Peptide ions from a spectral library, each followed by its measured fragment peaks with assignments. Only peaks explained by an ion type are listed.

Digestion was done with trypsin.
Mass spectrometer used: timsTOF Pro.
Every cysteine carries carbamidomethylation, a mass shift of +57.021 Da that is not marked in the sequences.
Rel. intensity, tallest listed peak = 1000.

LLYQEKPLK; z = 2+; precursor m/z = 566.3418
292.13, 263 (internal YQ)
339.24, 177 (y3-H2O)
357.25, 1000 (y3)
421.17, 134 (internal YQE)
467.33, 150 (y4-H2O)
468.31, 60 (y4-NH3)
485.34, 726 (y4)
509.79, 128 (y8++)
549.26, 69 (internal YQEK)
596.37, 78 (y5-H2O)
614.38, 775 (y5)
724.43, 311 (y6-H2O)
725.41, 888 (y6-NH3)
742.44, 996 (y6)
872.49, 64 (b7)
887.49, 173 (y7-H2O)
905.51, 317 (y7)
1018.59, 452 (y8)
Probability correct: 0.99

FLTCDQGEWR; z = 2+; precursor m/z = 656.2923
233.16, 92 (a2)
261.16, 72 (b2)
361.20, 102 (y2)
377.11, 23 (internal TCD)
404.12, 19 (internal CDQ)
475.69, 39 (y7++)
504.23, 44 (b4-H2O)
526.22, 32 (y8++)
547.26, 239 (y4)
658.29, 66 (y5-NH3)
675.32, 337 (y5)
773.32, 61 (y6-NH3)
790.34, 468 (y6)
933.35, 27 (y7-NH3)
950.37, 458 (y7)
1033.40, 124 (y8-H2O)
1051.42, 1000 (y8)
1146.50, 43 (y9-H2O)
1164.51, 85 (y9)
Probability correct: 0.99